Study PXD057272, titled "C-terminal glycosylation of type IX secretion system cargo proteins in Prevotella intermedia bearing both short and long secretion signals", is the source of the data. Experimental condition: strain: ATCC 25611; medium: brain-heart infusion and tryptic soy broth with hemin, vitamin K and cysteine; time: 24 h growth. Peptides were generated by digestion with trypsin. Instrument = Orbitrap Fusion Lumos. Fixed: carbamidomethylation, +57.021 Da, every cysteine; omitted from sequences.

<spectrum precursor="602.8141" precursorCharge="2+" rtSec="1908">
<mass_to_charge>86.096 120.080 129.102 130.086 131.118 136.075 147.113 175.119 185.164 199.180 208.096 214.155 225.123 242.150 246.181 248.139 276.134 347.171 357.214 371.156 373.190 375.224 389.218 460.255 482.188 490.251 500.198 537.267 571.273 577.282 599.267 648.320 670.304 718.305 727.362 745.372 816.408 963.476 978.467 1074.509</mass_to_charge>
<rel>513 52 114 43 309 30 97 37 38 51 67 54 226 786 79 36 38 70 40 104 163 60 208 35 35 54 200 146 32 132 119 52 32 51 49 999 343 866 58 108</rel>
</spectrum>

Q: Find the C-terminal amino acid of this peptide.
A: Lysine, i.e. K.

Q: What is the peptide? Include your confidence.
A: IQFAPASDEVK
Match probability: 99%

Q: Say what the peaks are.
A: 147.113 -> y(1) +K, 246.181 -> y(2) +V, 375.224 -> y(3) +E, 490.251 -> y(4) +D, 577.282 -> y(5) +S, 648.320 -> y(6) +A, 745.372 -> y(7) +P, 373.190 -> y(7)++, 816.408 -> y(8) +A, 963.476 -> y(9) +F, 242.150 -> b(2) +IQ, 389.218 -> b(3) +F, 460.255 -> b(4) +A, 129.102 -> y(1)-H2O, 130.086 -> y(1)-NH3, 357.214 -> y(3)-H2O, 727.362 -> y(7)-H2O, 1074.509 -> y(10)-NH3, 537.267 -> y(10)-H2O++, 225.123 -> b(2)-NH3, 214.155 -> a(2), 248.139 -> int. QF-CO, 276.134 -> int. QF, 347.171 -> int. QFA, 371.156 -> int. PASD, 500.198 -> int. PASDE, 599.267 -> int. PASDEV, 86.096 -> Imm-L/I, 120.080 -> Imm-F

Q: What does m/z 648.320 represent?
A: The ion y(6) accounts for m/z 648.320: the last 6 residues (ASDEVK), charge 1+.

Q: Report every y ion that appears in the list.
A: y1, y2, y3, y4, y5, y6, y7, y8 and y9.